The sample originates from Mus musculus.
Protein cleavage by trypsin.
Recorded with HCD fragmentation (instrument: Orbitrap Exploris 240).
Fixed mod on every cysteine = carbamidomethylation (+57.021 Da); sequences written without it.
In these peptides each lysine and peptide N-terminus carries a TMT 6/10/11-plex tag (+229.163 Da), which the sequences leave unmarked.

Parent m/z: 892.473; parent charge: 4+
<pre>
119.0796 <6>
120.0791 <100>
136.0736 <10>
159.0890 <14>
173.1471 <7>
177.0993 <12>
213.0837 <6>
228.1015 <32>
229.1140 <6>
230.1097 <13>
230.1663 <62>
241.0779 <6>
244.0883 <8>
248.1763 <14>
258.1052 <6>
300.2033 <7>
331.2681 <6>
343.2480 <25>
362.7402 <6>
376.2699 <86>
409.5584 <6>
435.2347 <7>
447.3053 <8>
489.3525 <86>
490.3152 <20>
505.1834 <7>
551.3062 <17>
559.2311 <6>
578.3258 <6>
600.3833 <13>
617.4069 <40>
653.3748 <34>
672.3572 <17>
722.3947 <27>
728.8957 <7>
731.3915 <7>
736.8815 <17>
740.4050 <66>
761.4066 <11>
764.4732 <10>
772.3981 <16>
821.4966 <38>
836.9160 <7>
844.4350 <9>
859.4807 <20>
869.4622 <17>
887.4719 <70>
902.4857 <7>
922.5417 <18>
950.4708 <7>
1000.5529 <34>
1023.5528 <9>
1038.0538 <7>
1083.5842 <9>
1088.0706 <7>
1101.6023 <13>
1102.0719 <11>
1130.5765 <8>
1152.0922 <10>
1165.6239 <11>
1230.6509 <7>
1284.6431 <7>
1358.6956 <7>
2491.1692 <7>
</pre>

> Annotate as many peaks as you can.
Imm-F at 120.0791, Imm-Y at 136.0736, Imm-W at 159.0890, TQ internal at 230.1097, tag ion at 230.1663, NE internal at 244.0883, QE internal at 258.1052, b1 at 343.2480, y1 at 376.2699, y2 at 489.3525, b2 at 490.3152, y3-17 at 600.3833, y3 at 617.4069, b3 at 653.3748, b4-18 at 722.3947, b4 at 740.4050, y4 at 764.4732, y5 at 821.4966, a5 at 859.4807, b5-18 at 869.4622, b5 at 887.4719, y6 at 922.5417, b6 at 1000.5529, b7-18 at 1083.5842, b7 at 1101.6023, b15(2+) at 1152.0922, y8 at 1165.6239, b9 at 1358.6956

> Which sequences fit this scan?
{"IFYSFLTQEGNWKETVNETGFQLK": 0.99}